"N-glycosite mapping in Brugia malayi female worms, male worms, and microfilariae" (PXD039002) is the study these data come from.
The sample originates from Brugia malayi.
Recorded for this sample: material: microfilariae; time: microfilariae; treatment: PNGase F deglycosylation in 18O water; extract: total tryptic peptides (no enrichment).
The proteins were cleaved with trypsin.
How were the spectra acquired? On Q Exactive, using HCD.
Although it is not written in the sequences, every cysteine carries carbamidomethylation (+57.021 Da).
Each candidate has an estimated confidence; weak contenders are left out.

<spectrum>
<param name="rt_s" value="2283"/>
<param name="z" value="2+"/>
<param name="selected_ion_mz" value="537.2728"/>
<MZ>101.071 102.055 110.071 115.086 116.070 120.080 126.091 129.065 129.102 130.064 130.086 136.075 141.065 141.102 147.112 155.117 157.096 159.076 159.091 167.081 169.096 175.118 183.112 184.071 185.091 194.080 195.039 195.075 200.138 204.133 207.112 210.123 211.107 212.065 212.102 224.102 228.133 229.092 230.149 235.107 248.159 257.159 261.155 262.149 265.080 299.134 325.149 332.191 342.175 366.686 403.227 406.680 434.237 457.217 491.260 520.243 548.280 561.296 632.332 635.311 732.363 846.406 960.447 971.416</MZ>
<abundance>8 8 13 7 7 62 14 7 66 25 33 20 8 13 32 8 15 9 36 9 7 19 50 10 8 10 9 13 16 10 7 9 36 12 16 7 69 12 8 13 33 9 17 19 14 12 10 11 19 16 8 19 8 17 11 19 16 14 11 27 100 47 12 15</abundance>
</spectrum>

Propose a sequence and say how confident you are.
LNNPSGGWTK
Conf.: 99%

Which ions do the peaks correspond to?
y1-18 129.102, y1-17 130.086, y1 147.112, internal PS-28 157.096, imm(W) 159.091, internal PS-18 167.081, internal PS 185.091, a2 200.138, b2-18 210.123, b2-17 211.107, internal NP 212.102, b2 228.133, internal NN 229.092, y2-18 230.149, y2 248.159, internal NPS 299.134, b3-17 325.149, b3 342.175, y7^2 366.686, y3 434.237, y4 491.260, y5 548.280, y6 635.311, y7 732.363, y8 846.406, y9 960.447

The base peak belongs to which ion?
Identity of m/z 732.363: y7 - the last 7 residues (PSGGWTK), charge 1+.

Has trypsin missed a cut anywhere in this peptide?
No.

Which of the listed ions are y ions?
y1, y2, y3, y4, y5, y6, y7, y8 and y9.

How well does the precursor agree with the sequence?
The error is +0.8 ppm, given a calculated m/z of 537.2724.